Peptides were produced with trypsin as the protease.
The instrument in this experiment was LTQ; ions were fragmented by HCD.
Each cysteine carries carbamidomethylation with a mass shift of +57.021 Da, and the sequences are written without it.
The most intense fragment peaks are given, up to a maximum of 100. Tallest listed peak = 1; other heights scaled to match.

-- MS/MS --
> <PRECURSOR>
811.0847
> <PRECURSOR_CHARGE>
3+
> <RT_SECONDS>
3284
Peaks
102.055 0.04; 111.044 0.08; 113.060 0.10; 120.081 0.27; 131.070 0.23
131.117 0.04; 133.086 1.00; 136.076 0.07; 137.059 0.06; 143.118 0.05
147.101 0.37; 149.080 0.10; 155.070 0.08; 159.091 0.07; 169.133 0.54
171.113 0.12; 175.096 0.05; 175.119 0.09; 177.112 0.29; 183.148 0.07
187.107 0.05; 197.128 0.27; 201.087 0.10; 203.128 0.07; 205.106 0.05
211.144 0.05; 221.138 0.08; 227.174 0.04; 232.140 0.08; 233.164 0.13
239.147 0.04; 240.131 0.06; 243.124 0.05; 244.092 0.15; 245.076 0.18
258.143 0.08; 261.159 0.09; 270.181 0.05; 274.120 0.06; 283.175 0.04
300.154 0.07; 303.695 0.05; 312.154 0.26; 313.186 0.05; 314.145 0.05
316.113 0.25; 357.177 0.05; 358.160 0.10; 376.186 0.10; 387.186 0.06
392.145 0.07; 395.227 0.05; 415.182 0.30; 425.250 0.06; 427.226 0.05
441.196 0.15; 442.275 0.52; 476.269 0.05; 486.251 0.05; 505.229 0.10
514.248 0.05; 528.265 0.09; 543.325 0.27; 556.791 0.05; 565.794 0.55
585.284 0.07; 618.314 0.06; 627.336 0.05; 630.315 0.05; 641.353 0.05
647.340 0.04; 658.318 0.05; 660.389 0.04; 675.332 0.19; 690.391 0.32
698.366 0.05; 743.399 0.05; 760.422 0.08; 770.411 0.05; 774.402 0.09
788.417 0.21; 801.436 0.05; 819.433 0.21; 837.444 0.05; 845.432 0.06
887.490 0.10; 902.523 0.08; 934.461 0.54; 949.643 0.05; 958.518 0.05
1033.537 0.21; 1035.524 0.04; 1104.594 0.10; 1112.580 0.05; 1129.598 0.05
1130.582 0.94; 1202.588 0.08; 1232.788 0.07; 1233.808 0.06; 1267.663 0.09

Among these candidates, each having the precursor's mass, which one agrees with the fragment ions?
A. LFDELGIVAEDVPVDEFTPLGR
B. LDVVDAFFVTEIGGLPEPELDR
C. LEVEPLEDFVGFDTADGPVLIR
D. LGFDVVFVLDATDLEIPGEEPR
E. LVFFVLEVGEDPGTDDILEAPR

A (LFDELGIVAEDVPVDEFTPLGR).

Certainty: 0.99
Peak labels:
imm(E): 102.055
imm(F): 120.081
internal LG-CO: 143.118
internal VP-CO: 169.133
internal LG: 171.113
y1: 175.119
internal PL-CO: 183.148
internal VP: 197.128
internal AE: 201.087
internal PL: 211.144
y2: 232.140
a2: 233.164
internal DE: 245.076
b2: 261.159
internal GIV: 270.181
internal ELG: 300.154
internal DVP: 312.154
internal AED: 316.113
internal DEL: 358.160
b3: 376.186
internal FDE: 392.145
internal DELG: 415.182
y4-NH3: 425.250
internal EDVP: 441.196
y4: 442.275
b4: 505.229
y5: 543.325
y10-H2O++: 556.791
y10++: 565.794
b5: 618.314
a6: 647.340
b6: 675.332
y6: 690.391
a7: 760.422
b7-H2O: 770.411
b7: 788.417
y7: 819.433
b8: 887.490
y8: 934.461
b9: 958.518
y9: 1033.537
y10-H2O: 1112.580
y10: 1130.582
b11: 1202.588